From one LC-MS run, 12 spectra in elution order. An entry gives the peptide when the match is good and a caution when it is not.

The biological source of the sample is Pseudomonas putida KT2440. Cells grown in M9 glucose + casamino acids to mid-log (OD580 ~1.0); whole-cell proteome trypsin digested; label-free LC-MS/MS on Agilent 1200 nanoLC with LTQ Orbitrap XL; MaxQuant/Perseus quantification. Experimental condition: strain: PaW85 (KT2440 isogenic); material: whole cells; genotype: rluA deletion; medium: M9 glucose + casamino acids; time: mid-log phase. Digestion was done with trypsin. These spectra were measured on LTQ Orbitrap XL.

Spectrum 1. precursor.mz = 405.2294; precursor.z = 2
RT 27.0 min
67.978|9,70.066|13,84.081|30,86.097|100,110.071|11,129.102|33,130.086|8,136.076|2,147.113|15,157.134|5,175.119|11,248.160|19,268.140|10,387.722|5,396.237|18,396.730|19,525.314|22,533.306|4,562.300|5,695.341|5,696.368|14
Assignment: KTANFTK (prob. 90%)
Elemental formula: C36H60N10O11
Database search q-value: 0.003
Species: Pseudomonas putida
Ion assignments:
| m/z | ion |
|---|---|
| 129.102 | y1-H2O |
| 84.081 | immonium K-NH3 |
| 248.160 | y2 |
| 147.113 | y1 |
| 130.086 | y1-NH3 |
| 562.300 | b5 |

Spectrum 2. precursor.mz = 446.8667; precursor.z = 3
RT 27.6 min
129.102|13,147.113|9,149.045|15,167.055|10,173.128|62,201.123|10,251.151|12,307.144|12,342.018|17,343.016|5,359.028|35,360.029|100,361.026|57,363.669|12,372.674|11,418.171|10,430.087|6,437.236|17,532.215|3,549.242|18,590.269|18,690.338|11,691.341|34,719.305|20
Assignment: LHAHDESNQC(cam)K (prob. 90%)
Elemental formula: C53H83N19O20S
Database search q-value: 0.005
Species: Pseudomonas putida
Ion assignments:
| m/z | ion |
|---|---|
| 549.242 | y4 |
| 129.102 | y1-H2O |
| 251.151 | b2 |
| 307.144 | y2 |
| 418.171 | y3-NH3 |
| 147.113 | y1 |
| 532.215 | y4-NH3 |

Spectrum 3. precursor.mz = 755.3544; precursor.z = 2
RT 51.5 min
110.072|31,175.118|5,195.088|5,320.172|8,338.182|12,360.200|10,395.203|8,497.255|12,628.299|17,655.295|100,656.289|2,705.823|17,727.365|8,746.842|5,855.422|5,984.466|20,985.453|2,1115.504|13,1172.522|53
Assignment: VTHGMEQVMHNAR (prob. 99%)
Elemental formula: C61H100N22O19S2
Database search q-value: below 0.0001
Species: Pseudomonas putida
Ion assignments:
| m/z | ion |
|---|---|
| 655.295 | b6 |
| 1172.522 | y10 |
| 110.072 | immonium H |
| 984.466 | y8 |
| 628.299 | y5 |
| 705.823 | y12^2+ |
| 1115.504 | y9 |
| 338.182 | b3 |
| 497.255 | y4 |
| 360.200 | y3 |
| 320.172 | b3-H2O |
| 727.365 | y6 |
| 395.203 | b4 |
| 855.422 | y7 |
| 195.088 | internal HG |
| 175.118 | y1 |
| 746.842 | precursor-NH3^2+ |

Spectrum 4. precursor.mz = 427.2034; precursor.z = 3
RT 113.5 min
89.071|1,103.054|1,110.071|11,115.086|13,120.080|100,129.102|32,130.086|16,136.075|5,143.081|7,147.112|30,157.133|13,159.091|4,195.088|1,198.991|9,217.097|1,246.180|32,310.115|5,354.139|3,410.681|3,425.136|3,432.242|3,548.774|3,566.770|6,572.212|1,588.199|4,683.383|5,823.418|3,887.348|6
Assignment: FDGHDYLADVK (prob. 99%)
Elemental formula: C58H82N14O19
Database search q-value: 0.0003
Species: Pseudomonas putida
Ion assignments:
| m/z | ion |
|---|---|
| 120.080 | immonium F |
| 246.180 | y2 |
| 129.102 | y1-H2O |
| 147.112 | y1 |
| 130.086 | y1-NH3 |
| 110.071 | immonium H |
| 566.770 | y10^2+ |
| 310.115 | internal DGH |
| 136.075 | immonium Y |
| 432.242 | y4 |
| 823.418 | y7 |
| 572.212 | b5 |
| 195.088 | internal GH |

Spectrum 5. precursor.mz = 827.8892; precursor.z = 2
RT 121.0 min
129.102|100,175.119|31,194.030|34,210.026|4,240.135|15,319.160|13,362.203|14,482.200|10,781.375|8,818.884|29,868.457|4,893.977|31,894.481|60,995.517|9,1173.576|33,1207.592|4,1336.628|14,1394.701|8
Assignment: ESQHPLLC(cam)EIEKDG (prob. 60%)
Ion assignments:
| m/z | ion |
|---|---|
| 1173.576 | y10 |
| 818.884 | precursor-H2O^2+ |
| 1336.628 | b11 |
| 319.160 | y3 |
| 482.200 | b4 |
| 781.375 | b13-H2O^2+ |
| 1207.592 | b10 |

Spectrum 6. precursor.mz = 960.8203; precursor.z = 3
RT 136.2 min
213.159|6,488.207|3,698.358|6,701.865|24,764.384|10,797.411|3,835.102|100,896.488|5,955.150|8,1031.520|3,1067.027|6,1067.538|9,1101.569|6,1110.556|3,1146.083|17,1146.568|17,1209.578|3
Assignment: RTDDLPVVGSQNLYLTGHDEVHSISK (prob. 30%); RTDDLPVVGSQNLYLTGHDEVHSLSK (prob. 30%)
Ion assignments (top candidate):
| m/z | ion |
|---|---|
| 1146.568 | b21-H2O^2+ |
| 698.358 | b13^2+ |
| 1209.578 | y11 |
| 488.207 | b4 |
| 797.411 | b7 |

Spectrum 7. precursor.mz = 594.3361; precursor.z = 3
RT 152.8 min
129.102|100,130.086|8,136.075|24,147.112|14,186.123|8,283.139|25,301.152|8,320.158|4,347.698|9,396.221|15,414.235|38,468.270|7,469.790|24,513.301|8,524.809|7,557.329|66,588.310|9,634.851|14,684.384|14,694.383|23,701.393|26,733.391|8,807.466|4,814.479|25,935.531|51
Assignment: DGKLVGYLGAIHPELAK (prob. 99%)
Elemental formula: C82H133N21O23
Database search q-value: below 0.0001
Species: Pseudomonas putida
Ion assignments:
| m/z | ion |
|---|---|
| 129.102 | y1-H2O |
| 557.329 | y5 |
| 935.531 | y9 |
| 414.235 | b4 |
| 283.139 | b3-H2O |
| 136.075 | immonium Y |
| 694.383 | y6 |
| 396.221 | b4-H2O |
| 634.851 | y12^2+ |
| 684.384 | y13^2+ |
| 147.112 | y1 |
| 347.698 | y6^2+ |
| 130.086 | y1-NH3 |
| 186.123 | internal GK |
| 513.301 | b5 |
| 301.152 | b3 |
| 733.391 | b7 |
| 524.809 | y10^2+ |
| 468.270 | y9^2+ |
| 807.466 | y7 |
| 320.158 | internal VGY |

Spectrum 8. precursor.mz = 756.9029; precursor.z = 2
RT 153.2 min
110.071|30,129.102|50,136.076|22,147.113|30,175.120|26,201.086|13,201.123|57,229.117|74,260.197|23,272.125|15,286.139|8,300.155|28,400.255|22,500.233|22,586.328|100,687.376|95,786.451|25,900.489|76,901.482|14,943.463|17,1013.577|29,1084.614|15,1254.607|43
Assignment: DLAEALNVTPGTVGR (prob. 99%)
Elemental formula: C64H109N19O23
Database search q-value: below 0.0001
Species: Pseudomonas putida
Ion assignments:
| m/z | ion |
|---|---|
| 586.328 | y6 |
| 687.376 | y7 |
| 900.489 | y9 |
| 229.117 | b2 |
| 201.123 | a2 |
| 1013.577 | y10 |
| 300.155 | b3 |
| 175.120 | y1 |
| 786.451 | y8 |
| 500.233 | b5 |
| 272.125 | internal AEA |
| 1084.614 | y11 |
| 201.086 | internal AE |

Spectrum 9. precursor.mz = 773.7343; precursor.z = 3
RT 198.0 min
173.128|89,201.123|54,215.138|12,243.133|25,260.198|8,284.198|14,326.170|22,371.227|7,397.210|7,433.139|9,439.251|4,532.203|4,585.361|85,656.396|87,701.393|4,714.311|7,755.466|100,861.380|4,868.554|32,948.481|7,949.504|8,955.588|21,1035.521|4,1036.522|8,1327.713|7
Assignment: TVMGEDVFIGSNNSLVAPVEIK (prob. 90%)
Elemental formula: C102H167N25O34S
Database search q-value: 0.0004
Species: Pseudomonas putida
Ion assignments:
| m/z | ion |
|---|---|
| 755.466 | y7 |
| 173.128 | a2 |
| 656.396 | y6 |
| 585.361 | y5 |
| 201.123 | b2 |
| 868.554 | y8 |
| 243.133 | internal EI |
| 326.170 | internal PVE |
| 955.588 | y9 |
| 284.198 | internal LVA |
| 215.138 | internal EI-CO |
| 433.139 | internal MGED |
| 260.198 | y2 |
| 1327.713 | y13 |
| 371.227 | y3-H2O |
| 714.311 | b7-H2O |
| 397.210 | internal APVE |
| 861.380 | b8-H2O |

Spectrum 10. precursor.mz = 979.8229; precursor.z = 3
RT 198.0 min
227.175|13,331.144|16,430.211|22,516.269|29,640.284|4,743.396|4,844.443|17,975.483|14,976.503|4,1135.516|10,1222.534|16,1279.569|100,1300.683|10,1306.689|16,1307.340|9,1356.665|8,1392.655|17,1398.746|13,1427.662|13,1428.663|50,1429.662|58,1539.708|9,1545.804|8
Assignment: LLSSVQGEKIDEVFIGSC(cam)MTNIGHFR (prob. 90%)
Elemental formula: C128H205N35O40S2
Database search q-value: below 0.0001
Species: Pseudomonas putida
Ion assignments:
| m/z | ion |
|---|---|
| 1279.569 | y11 |
| 516.269 | y4 |
| 1392.655 | y12 |
| 844.443 | y7 |
| 1222.534 | y10 |
| 975.483 | y8 |
| 1398.746 | b13 |
| 227.175 | b2 |
| 1135.516 | y9 |
| 1539.708 | y13 |
| 1545.804 | b14 |
| 640.284 | y11^2+ |
| 743.396 | y6 |

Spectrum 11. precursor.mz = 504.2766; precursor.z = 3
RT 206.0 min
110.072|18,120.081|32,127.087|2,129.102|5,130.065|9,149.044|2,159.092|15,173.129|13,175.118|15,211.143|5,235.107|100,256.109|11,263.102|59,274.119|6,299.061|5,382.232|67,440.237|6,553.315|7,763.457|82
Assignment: DFVWSIPLIHQR (prob. 45%); DFVWSIPLLHQR (prob. 45%)
Ion assignments (top candidate):
| m/z | ion |
|---|---|
| 235.107 | a2 |
| 763.457 | y6 |
| 382.232 | y6^2+ |
| 263.102 | b2 |
| 120.081 | immonium F |
| 110.072 | immonium H |
| 159.092 | immonium W |
| 175.118 | y1 |
| 256.109 | internal WS-H2O |
| 553.315 | y4 |
| 440.237 | y3 |
| 274.119 | internal WS |
| 211.143 | internal IP |

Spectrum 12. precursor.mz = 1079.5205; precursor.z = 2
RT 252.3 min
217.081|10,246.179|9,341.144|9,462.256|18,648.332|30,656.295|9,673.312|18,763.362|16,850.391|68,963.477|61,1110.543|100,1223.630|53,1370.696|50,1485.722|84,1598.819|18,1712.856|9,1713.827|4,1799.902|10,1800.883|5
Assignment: AASESNLDFLFLSDWSEVK (prob. 99%)
Elemental formula: C98H144N22O33
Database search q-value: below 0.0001
Species: Pseudomonas putida
Ion assignments:
| m/z | ion |
|---|---|
| 1110.543 | y9 |
| 1485.722 | y12 |
| 850.391 | y7 |
| 963.477 | y8 |
| 1223.630 | y10 |
| 1370.696 | y11 |
| 648.332 | y5 |
| 1598.819 | y13 |
| 462.256 | y4 |
| 673.312 | b7 |
| 763.362 | y6 |
| 1799.902 | y15 |
| 217.081 | internal SE |
| 1712.856 | y14 |
| 246.179 | y2 |
| 656.295 | b7-NH3 |
| 341.144 | b4-H2O |